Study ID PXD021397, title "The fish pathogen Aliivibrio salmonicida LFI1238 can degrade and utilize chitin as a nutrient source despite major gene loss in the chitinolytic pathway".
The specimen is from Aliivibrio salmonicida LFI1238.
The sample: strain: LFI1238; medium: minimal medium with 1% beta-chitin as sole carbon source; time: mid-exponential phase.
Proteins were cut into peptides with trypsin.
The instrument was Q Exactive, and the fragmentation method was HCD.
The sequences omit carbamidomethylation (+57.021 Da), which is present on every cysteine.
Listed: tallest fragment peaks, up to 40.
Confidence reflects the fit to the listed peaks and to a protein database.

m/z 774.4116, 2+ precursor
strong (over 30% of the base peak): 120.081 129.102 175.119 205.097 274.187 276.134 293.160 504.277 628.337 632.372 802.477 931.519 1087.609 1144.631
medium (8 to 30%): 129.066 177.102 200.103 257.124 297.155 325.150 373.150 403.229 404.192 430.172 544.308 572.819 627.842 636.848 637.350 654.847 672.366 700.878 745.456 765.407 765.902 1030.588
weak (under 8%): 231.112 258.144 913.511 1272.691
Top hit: FGAQGGVEGLKTEVR
Confidence in the match: 0.99
Mods: none; Calculated monoisotopic mass: 1546.8104 Da; Precursor mass error: -1.1 ppm; Intensity explained: 87%; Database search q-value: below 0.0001; Taxon: Aliivibrio salmonicida; Precursor neutral mass: 1546.809 Da
Interpreted peaks:
ion	m/z
imm F	120.08
int GA	129.07
y1	175.12
a2	177.10
int AQ	200.10
b2	205.10
int GAQ	257.12
y2	274.19
b3	276.13
y3	403.23
b4	404.19
y4	504.28
y10++	544.31
y11++	572.82
y12-H2O++	627.84
y12-NH3++	628.34
y5	632.37
y12++	636.85
y12++ isotope	637.35
y13++	672.37
y14++	700.88
y6	745.46
parent-H2O++	765.41
parent-NH3++	765.90
y7	802.48
y8-H2O	913.51
y8	931.52
y9	1030.59
y10	1087.61
y11	1144.63
y12	1272.69